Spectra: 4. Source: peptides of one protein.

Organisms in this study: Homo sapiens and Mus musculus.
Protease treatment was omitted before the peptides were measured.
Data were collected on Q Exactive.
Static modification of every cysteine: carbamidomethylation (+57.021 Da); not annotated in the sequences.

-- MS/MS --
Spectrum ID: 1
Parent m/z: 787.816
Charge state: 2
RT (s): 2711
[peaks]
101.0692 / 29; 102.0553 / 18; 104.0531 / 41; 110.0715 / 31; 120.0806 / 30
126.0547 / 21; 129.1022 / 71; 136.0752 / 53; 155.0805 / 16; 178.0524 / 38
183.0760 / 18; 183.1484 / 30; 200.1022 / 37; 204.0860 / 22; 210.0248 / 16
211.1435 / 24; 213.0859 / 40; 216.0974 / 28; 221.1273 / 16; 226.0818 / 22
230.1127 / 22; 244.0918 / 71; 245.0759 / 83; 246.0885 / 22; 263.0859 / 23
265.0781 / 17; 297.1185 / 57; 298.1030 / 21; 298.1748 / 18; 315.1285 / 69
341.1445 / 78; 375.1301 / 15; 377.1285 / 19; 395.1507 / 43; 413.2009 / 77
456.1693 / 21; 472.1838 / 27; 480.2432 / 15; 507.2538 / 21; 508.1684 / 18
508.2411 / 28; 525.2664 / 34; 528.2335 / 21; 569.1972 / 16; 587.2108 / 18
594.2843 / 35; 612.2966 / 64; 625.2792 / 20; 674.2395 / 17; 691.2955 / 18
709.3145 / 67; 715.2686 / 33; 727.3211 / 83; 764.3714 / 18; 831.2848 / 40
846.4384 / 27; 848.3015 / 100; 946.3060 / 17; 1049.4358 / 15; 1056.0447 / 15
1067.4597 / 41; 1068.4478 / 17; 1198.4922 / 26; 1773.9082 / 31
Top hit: QADPLSDPDQMNED
Probability: 0.99
Peaks accounted for: 101.0692 a1, 102.0553 Imm-E, 104.0531 Imm-M, 183.0760 b2-NH3, 183.1484 int PL-CO, 200.1022 b2, 211.1435 int PL, 213.0859 int DP, 216.0974 int DQ-CO, 244.0918 int DQ, 245.0759 y2-H2O, 246.0885 int MN, 263.0859 y2, 297.1185 b3-H2O, 298.1030 b3-NH3, 298.1748 int PLS, 315.1285 b3, 341.1445 int PDQ, 375.1301 int DQM, 377.1285 y3, 395.1507 b4-NH3, 413.2009 int DPLS, 456.1693 int DPDQ, 472.1838 int PDQM, 507.2538 b5-H2O, 508.1684 y4, 508.2411 b5-NH3, 525.2664 b5, 594.2843 b6-H2O, 612.2966 b6, 625.2792 int PLSDPD, 709.3145 b7-H2O, 715.2686 int PDQMNE, 727.3211 b7, 831.2848 y7-NH3, 848.3015 y7, 946.3060 y8-NH3, 1067.4597 b10, 1198.4922 b11

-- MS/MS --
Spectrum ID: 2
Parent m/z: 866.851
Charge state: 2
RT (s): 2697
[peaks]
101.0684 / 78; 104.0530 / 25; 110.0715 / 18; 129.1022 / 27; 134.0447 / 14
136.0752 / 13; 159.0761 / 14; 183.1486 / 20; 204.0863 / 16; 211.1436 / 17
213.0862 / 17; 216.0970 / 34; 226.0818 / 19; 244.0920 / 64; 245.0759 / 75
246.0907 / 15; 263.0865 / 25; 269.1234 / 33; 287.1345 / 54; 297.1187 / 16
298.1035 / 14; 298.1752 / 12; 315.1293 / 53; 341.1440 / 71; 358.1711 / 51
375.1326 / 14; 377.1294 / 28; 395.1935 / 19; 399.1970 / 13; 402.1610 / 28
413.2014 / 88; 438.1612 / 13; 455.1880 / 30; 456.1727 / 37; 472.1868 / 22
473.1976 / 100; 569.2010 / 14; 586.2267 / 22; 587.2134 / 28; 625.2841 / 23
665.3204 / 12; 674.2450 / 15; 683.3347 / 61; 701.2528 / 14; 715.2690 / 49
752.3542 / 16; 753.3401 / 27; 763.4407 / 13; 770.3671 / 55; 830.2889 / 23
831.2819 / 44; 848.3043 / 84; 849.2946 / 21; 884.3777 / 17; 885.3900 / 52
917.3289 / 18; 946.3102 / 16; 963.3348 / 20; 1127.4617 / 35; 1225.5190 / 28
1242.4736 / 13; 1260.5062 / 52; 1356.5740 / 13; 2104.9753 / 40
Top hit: ASQADPLSDPDQMNED
Probability: 0.99
Peaks accounted for: 104.0530 Imm-M, 134.0447 y1, 159.0761 b2, 183.1486 int PL-CO, 211.1436 int PL, 213.0862 int DP, 216.0970 int SQ, 244.0920 int DQ, 245.0759 y2-H2O, 246.0907 int MN, 263.0865 y2, 269.1234 b3-H2O, 287.1345 b3, 298.1752 int PLS, 315.1293 int QAD, 341.1440 b4-NH3, 358.1711 b4, 375.1326 int DQM, 377.1294 y3, 402.1610 int SQAD, 413.2014 int DPLS, 455.1880 b5-H2O, 456.1727 b5-NH3, 472.1868 int PDQM, 473.1976 b5, 586.2267 int PDQMN, 625.2841 int PLSDPD, 665.3204 b7-H2O, 683.3347 b7, 715.2690 int PDQMNE, 752.3542 b8-H2O, 753.3401 b8-NH3, 770.3671 b8, 830.2889 y7-H2O, 831.2819 y7-NH3, 848.3043 y7, 885.3900 b9, 946.3102 y8-NH3, 963.3348 y8, 1260.5062 y11, 1356.5740 b13

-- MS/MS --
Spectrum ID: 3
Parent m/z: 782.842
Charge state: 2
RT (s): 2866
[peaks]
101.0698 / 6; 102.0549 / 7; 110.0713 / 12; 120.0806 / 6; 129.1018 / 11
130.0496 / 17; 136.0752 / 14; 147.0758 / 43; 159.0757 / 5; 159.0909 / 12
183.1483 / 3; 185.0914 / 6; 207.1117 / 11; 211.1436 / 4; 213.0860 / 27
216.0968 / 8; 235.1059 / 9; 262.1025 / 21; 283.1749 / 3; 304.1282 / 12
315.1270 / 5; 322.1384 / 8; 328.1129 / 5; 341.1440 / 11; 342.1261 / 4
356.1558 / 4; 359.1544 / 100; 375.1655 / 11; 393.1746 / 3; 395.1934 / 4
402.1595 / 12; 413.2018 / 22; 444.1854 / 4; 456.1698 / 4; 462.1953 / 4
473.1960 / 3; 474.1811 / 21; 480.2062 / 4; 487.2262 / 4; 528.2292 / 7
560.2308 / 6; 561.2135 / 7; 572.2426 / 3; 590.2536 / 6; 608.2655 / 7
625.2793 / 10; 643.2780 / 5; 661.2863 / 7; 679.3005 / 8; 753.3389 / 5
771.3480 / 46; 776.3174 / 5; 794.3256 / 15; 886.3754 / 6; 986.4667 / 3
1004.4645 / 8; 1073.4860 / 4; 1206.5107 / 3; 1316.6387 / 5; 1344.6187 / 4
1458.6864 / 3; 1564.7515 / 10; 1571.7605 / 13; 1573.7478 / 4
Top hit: SFSASQADPLSDPDQ
Probability: 0.99
Peaks accounted for: 101.0698 Imm-Q, 120.0806 Imm-F, 130.0496 y1-NH3, 147.0758 y1, 159.0757 int SA, 183.1483 int PL-CO, 185.0914 int DP-CO, 207.1117 a2, 211.1436 int PL, 213.0860 int DP, 216.0968 int SQ, 235.1059 b2, 262.1025 y2, 304.1282 b3-H2O, 315.1270 int QAD, 322.1384 b3, 328.1129 int DPD, 341.1440 y3-H2O, 342.1261 y3-NH3, 359.1544 y3, 375.1655 b4-H2O, 393.1746 b4, 402.1595 int SQAD, 413.2018 int DPLS, 456.1698 y4-H2O, 462.1953 b5-H2O, 474.1811 y4, 480.2062 b5, 561.2135 y5, 590.2536 b6-H2O, 608.2655 b6, 625.2793 int PLSDPD, 661.2863 b7-H2O, 679.3005 b7, 753.3389 y7-H2O, 771.3480 y7, 776.3174 b8-H2O, 794.3256 b8, 886.3754 y8, 1004.4645 b10, 1073.4860 b11-H2O

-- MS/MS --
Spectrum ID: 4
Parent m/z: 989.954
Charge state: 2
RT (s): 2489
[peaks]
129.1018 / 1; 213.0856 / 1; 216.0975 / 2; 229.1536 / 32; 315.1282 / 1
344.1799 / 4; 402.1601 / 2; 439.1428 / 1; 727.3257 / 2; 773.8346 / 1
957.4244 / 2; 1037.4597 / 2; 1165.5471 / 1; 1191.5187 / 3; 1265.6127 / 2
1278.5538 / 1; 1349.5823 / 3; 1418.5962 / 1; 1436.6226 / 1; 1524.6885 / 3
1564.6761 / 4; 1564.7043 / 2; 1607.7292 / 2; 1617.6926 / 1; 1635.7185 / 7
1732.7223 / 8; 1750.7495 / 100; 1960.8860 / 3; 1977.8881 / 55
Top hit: [-17.0265]-QDTEEKSRSFSASQADPL
Probability: 0.99
Peaks accounted for: 213.0856 int DP, 216.0975 int SQ, 229.1536 y2, 315.1282 int QAD, 344.1799 y3, 402.1601 int SQAD, 439.1428 b4-H2O, 773.8346 b14-H2O 2+, 957.4244 b8, 1191.5187 b10, 1265.6127 y12, 1278.5538 b11, 1349.5823 b12, 1436.6226 b13, 1564.6761 b14, 1607.7292 a15, 1617.6926 b15-H2O, 1635.7185 b15, 1732.7223 b16-H2O, 1750.7495 b16

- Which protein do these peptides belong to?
  Pro-glucagon (GCG, P01275, Homo sapiens).

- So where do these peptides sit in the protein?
  QDTEEKSRSFSASQADPL (24-41), SFSASQADPLSDPDQ (32-46), ASQADPLSDPDQMNED (35-50), QADPLSDPDQMNED (37-50).

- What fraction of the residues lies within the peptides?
  Sequence coverage is 15% (27 of 180 residues).